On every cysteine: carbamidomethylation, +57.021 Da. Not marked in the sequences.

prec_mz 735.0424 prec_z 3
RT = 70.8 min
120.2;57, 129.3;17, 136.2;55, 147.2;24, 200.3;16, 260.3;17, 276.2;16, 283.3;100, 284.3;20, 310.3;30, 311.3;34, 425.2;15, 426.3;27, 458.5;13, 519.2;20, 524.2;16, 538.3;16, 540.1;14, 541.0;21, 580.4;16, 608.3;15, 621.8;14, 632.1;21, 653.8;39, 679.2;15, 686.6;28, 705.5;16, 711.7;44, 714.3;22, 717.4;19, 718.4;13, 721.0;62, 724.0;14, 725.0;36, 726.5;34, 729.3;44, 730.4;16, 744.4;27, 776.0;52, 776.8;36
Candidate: FYDNIEDM[Oxidation]IGYRPLSLIK (confidence 0.99)
PTMs: oxidation on M8; Formula: C101H155N23O30S; Calculated mass: 2202.1031 Da; Precursor mass error: +1.0 ppm; Intensity explained: 52%; Bond coverage: 10 of 17
Fragment assignments: 147.2 = y1; 260.3 = y2; 524.2 = y9²⁺; 580.4 = y10²⁺; 653.8 = y11²⁺; 711.7 = y12²⁺; 776.0 = y13²⁺; 632.1 = y16³⁺; 311.3 = b2; 426.3 = b3; 540.1 = b4; 129.3 = y1-H2O; 283.3 = a2; 729.3 = parent-H2O³⁺; 120.2 = Imm-F; 136.2 = Imm-Y

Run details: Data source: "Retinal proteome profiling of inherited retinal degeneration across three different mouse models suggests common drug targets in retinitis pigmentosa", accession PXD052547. The sample originates from Mus musculus. Sample details: material: retina; genotype: RhoP23H/WT heterozygous; health: retinitis pigmentosa model (autosomal dominant). Proteins were proteolysed with trypsin. Mass spectrometer: Orbitrap Fusion Lumos. Fragmentation method: HCD. Expect fragment mass errors of up to 0.5 m/z.